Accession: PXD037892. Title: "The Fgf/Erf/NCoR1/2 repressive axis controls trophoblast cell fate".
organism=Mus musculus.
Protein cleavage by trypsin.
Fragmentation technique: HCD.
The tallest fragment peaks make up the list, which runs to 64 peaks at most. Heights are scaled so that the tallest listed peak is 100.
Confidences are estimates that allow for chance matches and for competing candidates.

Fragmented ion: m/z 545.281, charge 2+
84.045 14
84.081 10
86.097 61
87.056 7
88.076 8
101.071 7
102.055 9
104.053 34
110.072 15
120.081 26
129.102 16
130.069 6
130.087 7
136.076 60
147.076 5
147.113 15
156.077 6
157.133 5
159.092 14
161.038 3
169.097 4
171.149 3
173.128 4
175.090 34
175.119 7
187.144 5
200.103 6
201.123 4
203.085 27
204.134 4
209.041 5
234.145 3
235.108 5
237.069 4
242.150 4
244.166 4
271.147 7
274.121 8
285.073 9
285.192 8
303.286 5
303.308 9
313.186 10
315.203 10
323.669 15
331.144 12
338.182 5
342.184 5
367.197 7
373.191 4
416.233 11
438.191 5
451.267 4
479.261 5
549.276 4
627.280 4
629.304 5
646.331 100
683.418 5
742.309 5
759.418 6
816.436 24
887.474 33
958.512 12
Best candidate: MAAGLPWTSR
How sure: 99%
Elemental formula: C48H76N14O13S
Theoretical neutral mass: 1088.5437 Da
Bonds covered: 7 of 9
Source protein: Eomesodermin homolog (Eomes, O54839)
Organism: Mus musculus
Explained peaks: 86.097 = L/I immonium, 104.053 = M immonium, 159.092 = W immonium, 175.090 = a_2, 175.119 = y_1, 200.103 = internal AAG, 203.085 = b_2, 242.150 = internal AGL, 274.121 = b_3, 313.186 = internal AAGL, 323.669 = y_5++, 331.144 = b_4, 549.276 = y_4, 629.304 = y_5-NH3, 646.331 = y_5, 759.418 = y_6, 816.436 = y_7, 887.474 = y_8, 958.512 = y_9